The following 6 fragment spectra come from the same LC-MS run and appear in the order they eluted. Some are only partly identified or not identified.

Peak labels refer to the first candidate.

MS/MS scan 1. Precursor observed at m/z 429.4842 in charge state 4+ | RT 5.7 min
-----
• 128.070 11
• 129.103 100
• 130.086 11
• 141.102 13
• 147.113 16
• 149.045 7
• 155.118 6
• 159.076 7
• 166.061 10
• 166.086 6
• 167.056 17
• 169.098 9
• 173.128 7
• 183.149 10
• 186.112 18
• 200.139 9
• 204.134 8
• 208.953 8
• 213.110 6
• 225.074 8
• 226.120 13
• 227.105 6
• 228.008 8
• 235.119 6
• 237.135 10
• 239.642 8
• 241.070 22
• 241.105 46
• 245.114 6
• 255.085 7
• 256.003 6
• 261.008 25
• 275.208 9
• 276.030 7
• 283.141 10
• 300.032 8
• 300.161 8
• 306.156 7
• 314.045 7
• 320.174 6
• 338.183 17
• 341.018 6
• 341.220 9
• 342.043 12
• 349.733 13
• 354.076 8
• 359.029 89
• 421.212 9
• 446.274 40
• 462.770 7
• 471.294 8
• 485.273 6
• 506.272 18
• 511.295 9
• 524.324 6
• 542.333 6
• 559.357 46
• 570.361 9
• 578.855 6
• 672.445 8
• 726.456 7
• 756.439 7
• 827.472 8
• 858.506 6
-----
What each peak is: no ion series assigned
Best match: none found
Neutral mass: 1713.908 Da

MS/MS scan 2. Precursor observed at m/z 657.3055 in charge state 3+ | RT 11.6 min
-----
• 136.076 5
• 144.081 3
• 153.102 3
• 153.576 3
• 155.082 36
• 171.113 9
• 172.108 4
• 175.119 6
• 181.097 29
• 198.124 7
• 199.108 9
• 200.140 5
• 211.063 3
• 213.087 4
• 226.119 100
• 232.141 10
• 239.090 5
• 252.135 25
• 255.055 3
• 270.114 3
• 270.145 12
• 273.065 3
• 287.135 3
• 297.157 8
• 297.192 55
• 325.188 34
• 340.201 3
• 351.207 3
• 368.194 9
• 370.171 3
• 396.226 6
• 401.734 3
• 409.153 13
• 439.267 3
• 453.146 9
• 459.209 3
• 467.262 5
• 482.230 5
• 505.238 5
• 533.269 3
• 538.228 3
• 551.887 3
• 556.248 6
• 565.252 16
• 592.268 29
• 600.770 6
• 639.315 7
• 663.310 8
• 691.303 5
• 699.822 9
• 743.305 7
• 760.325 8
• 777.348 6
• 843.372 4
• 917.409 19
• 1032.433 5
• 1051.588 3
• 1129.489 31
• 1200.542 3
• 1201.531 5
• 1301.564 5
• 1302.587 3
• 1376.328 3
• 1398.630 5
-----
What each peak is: no ion series assigned
Best match: no peptide assigned
Neutral mass: 1968.895 Da

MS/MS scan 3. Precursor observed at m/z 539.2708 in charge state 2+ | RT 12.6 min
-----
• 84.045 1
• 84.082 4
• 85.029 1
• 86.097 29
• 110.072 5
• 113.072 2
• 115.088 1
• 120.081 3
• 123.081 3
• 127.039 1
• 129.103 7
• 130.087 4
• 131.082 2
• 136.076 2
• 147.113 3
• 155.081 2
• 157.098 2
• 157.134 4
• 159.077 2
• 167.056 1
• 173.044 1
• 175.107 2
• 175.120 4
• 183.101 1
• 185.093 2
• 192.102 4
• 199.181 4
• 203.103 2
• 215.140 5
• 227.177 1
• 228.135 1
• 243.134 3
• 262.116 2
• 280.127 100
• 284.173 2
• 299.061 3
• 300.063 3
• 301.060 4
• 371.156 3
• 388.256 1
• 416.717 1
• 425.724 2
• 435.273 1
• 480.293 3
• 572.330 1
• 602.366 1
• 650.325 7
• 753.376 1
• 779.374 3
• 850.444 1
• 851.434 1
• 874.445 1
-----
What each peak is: no ion series assigned
Best match: unknown
Neutral mass: 1076.527 Da

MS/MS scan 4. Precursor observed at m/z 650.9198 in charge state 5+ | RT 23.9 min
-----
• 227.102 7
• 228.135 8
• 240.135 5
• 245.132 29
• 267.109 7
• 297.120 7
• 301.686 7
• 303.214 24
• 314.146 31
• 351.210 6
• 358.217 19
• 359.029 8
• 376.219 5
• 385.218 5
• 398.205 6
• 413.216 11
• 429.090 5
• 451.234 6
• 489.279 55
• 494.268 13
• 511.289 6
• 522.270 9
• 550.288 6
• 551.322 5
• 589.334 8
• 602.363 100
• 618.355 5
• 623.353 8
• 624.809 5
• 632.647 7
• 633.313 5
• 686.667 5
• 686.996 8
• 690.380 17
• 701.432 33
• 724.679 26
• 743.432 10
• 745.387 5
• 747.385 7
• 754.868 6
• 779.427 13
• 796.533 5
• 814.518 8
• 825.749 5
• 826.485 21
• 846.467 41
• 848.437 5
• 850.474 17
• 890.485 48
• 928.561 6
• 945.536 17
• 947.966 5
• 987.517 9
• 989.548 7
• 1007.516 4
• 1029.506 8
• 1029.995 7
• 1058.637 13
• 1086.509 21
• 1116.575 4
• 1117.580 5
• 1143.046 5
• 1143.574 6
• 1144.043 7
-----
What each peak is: no ion series assigned
Best match: unassigned
Neutral mass: 3249.563 Da

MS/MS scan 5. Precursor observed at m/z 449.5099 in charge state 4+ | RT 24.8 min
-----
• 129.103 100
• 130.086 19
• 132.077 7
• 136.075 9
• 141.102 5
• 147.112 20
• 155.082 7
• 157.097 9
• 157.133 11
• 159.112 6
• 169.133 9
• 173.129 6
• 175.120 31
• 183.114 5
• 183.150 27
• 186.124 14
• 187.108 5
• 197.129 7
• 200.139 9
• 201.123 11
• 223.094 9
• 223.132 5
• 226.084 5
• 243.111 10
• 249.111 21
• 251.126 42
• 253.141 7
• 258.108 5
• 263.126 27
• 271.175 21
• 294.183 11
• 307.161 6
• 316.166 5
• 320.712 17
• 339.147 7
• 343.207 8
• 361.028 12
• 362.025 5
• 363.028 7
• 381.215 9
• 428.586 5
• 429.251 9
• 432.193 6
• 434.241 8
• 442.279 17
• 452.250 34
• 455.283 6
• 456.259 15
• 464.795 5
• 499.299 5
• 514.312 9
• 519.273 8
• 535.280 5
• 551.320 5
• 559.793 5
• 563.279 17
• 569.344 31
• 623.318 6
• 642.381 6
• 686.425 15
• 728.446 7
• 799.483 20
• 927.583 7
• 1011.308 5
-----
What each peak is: a(2) = 129.103, y(1) = 175.120, y(8) = 799.483, y(5) = 514.312, b(2) = 157.097, y(3)-NH3 = 343.207, y(7) = 728.446, y(9) = 927.583, y(13)²⁺ = 642.381, y(9)-H2O²⁺ = 455.283, internal ADA = 258.108, y(13)³⁺ = 428.586
Best match: GVNQLADAVKATLGPKGR (fair)
Neutral mass: 1794.010 Da

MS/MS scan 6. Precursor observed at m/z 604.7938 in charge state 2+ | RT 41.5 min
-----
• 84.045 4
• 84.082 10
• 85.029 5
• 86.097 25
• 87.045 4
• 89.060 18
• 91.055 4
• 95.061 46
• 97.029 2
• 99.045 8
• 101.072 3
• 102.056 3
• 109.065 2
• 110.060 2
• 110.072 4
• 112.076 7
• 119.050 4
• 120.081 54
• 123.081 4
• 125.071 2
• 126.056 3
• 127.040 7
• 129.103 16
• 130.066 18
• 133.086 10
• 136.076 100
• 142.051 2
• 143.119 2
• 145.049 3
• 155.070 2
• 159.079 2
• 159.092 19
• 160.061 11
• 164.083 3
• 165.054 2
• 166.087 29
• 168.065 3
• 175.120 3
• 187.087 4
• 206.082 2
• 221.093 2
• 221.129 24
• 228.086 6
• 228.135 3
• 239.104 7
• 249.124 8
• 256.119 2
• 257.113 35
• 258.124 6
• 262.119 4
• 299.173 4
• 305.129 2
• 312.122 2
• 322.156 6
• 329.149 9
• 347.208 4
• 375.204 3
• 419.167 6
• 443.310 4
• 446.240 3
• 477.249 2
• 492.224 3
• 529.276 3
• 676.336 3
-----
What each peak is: no ion series assigned
Best match: unknown
Neutral mass: 1207.573 Da

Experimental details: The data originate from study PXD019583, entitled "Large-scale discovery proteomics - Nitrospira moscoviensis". Sample organism: Nitrospira moscoviensis. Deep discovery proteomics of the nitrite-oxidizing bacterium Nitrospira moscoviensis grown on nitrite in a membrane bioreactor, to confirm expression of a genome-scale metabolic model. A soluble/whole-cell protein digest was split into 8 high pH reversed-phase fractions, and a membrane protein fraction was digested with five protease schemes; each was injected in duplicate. Sample conditions: strain: M-1; genome: NZ_CP011801.1; material: cells; medium: NOB mineral salts medium with nitrite; setting: membrane bioreactor, steady state; extract: membrane protein fraction (DDM solubilised). Digestion was done with trypsin. Note that the instrument was Q Exactive.